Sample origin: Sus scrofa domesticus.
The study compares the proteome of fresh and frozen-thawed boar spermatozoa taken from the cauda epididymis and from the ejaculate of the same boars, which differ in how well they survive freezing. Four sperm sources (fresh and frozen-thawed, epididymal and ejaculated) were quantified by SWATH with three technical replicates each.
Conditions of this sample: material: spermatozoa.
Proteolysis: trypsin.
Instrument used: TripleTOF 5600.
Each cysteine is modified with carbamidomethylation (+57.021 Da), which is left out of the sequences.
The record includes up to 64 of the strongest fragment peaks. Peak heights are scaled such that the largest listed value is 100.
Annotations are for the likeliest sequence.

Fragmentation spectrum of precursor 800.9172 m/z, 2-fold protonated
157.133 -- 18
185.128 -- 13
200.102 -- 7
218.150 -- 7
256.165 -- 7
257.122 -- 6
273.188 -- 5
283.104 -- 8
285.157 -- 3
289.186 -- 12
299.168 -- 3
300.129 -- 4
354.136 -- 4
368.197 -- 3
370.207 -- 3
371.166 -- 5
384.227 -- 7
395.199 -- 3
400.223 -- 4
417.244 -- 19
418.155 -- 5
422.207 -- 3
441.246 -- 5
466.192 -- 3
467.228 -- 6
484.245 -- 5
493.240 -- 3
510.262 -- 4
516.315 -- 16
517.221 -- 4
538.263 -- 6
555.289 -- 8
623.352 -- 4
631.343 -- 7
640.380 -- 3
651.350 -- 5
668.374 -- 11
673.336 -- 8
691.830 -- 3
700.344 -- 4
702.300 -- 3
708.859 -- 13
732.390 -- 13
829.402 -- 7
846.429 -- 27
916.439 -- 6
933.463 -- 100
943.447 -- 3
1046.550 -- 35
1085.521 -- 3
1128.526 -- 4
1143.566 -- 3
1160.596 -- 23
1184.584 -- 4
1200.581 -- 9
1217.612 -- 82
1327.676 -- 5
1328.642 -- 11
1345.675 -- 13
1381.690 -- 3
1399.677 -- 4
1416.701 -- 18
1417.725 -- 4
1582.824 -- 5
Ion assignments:
| m/z | ion |
|---|---|
| 157.13 | a2 |
| 185.13 | b2 |
| 200.10 | AQ internal |
| 218.15 | y2 |
| 256.17 | b3 |
| 285.16 | GNL internal |
| 289.19 | y3 |
| 300.13 | QGN internal |
| 370.21 | IAQG internal |
| 371.17 | AQGN internal |
| 384.23 | b4 |
| 400.22 | y4-NH3 |
| 417.24 | y4 |
| 418.16 | SNTD internal |
| 441.25 | b5 |
| 467.23 | y9^2 |
| 516.32 | y5 |
| 538.26 | b6-NH3 |
| 555.29 | b6 |
| 631.34 | y6 |
| 640.38 | a7 |
| 651.35 | b7-NH3 |
| 668.37 | b7 |
| 673.34 | y13^2 |
| 700.34 | y14-NH3^2 |
| 708.86 | y14^2 |
| 732.39 | y7 |
| 829.40 | y8-NH3 |
| 846.43 | y8 |
| 916.44 | y9-NH3 |
| 933.46 | y9 |
| 1046.55 | y10 |
| 1085.52 | b11 |
| 1143.57 | y11-NH3 |
| 1160.60 | y11 |
| 1184.58 | b12 |
| 1200.58 | y12-NH3 |
| 1217.61 | y12 |
| 1327.68 | y13-H2O |
| 1328.64 | y13-NH3 |
| 1345.68 | y13 |
| 1399.68 | y14-NH3 |
| 1416.70 | y14 |
Likeliest peptide: AIAQGNLSNTDVQAAK 0.99
Modifications: none
Formula: C66H113N21O25
Intensity explained: 87%
Cleavages seen: 13 of 15
Neutral mass: 1599.820 Da